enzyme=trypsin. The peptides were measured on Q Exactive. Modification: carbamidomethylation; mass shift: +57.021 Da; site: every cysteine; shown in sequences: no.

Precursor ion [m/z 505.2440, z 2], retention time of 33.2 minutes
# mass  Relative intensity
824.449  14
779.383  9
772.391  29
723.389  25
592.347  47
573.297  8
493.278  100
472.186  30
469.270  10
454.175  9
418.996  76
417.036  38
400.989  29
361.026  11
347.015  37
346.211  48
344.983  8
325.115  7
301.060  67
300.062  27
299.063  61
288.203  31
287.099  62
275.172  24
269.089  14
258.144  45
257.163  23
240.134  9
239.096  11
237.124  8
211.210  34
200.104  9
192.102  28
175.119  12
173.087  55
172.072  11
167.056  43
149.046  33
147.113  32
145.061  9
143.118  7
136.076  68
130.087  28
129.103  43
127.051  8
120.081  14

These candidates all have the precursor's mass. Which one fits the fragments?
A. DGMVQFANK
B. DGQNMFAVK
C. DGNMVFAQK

DGNMVFAQK, listed as C. Matching the b and y ions to the spectrum gives 2 for A, 1 for B and 7 for C.

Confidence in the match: 99%
Peak annotations: immonium F 120.081; y1-H2O 129.103; y1-NH3 130.087; a2 145.061; y1 147.113; y2-H2O 257.163; y2-NH3 258.144; b3-H2O 269.089; y2 275.172; b3 287.099; y3 346.211; y4 493.278; y5 592.347; y6 723.389